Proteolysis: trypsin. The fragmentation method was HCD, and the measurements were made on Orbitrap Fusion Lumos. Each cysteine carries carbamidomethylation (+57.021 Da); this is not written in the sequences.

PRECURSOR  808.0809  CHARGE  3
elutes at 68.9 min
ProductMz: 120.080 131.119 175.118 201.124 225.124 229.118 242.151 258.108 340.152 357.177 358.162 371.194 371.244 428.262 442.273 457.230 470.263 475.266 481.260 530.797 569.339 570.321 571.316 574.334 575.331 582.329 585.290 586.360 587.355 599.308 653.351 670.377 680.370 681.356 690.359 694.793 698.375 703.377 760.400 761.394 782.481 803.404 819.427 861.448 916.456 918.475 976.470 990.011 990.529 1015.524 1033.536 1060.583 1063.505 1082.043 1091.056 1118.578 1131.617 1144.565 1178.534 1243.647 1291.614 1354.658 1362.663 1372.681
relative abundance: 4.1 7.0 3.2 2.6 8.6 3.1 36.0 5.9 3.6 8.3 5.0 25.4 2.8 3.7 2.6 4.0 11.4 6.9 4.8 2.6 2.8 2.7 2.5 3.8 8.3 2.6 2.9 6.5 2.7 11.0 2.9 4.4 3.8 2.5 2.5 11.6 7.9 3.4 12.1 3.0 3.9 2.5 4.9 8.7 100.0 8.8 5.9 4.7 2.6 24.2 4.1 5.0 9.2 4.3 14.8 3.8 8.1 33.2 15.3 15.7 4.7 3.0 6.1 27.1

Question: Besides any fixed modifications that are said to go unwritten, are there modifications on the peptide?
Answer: No.

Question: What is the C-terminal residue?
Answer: Arginine (R).

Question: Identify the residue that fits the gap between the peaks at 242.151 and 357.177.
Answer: Gap of 115.026 observed, consistent with residue mass 115.027 for aspartate (D).

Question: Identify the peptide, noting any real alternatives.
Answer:
1) IQDSPVAHLVAIDSDTGEVTAQR 99%

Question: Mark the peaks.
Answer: 175.118 y1, 201.124 int VT, 225.124 b2-NH3, 229.118 int ID, 242.151 b2, 340.152 b3-NH3, 357.177 b3, 475.266 y4, 481.260 b9++, 530.797 b10++, 574.334 y5, 680.370 b13++, 703.377 y6, 760.400 y7, 861.448 y8, 916.456 b18-NH3++, 976.470 y9, 990.011 y19++, 1033.536 y20++, 1060.583 b10, 1063.505 y10, 1082.043 y21-H2O++, 1091.056 y21++, 1131.617 b11, 1178.534 y11, 1291.614 y12, 1362.663 y13
Probable co-eluting peptide: LQEVEVPEDFGPVR/2 at m/z 807.41, with 371.194 b3, 371.244 y3, 428.262 y4, 470.263 b4, 575.331 y5, 599.308 b5, 690.359 y6, 698.375 b6, 1015.524 y9, 1144.565 y10, 1372.681 y12